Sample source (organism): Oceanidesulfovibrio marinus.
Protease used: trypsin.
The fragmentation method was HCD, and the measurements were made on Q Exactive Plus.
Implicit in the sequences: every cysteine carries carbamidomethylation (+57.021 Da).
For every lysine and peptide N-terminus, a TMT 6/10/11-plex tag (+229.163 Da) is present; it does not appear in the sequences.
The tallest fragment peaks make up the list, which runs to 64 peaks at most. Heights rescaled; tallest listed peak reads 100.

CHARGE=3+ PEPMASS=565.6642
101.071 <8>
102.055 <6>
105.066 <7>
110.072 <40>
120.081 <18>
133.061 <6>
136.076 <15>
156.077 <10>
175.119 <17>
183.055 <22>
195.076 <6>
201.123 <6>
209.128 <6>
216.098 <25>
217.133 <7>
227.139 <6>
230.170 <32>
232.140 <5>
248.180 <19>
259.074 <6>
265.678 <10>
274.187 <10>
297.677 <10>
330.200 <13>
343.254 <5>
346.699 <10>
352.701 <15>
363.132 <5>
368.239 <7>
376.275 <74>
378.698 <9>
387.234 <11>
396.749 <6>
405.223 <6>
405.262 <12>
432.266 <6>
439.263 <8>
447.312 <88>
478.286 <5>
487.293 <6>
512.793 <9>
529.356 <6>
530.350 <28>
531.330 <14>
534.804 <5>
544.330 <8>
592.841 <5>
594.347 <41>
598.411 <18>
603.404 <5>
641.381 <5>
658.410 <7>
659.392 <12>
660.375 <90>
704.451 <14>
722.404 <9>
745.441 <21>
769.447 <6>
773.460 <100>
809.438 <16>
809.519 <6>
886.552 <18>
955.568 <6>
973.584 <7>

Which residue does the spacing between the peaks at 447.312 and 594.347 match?
The residue mass of methionine (M) with oxidation is 147.035, which matches the gap of 147.035.

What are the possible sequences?
TTVELISQM[Oxidation]AK (confidence 99%)

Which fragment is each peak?
* 376.275 = y1
* 447.312 = y2
* 594.347 = y3
* 297.677 = y3^2
* 722.404 = y4
* 809.438 = y5
* 405.223 = y5^2
* 432.266 = b2
* 531.330 = b3
* 660.375 = b4
* 773.460 = b5
* 886.552 = b6
* 973.584 = b7
* 530.350 = y3-CH4SO
* 265.678 = y3-CH4SO^2
* 658.410 = y4-CH4SO
* 745.441 = y5-CH4SO
* 955.568 = b7-H2O
* 544.330 = precursor-CH4SO^3
* 201.123 = int TV
* 216.098 = int SQ
* 363.132 = int SQM[Oxidation]
* 101.071 = imm. Q
* 102.055 = imm. E
* 230.170 = whole tag

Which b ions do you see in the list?
b2, b3, b4, b5, b6 and b7.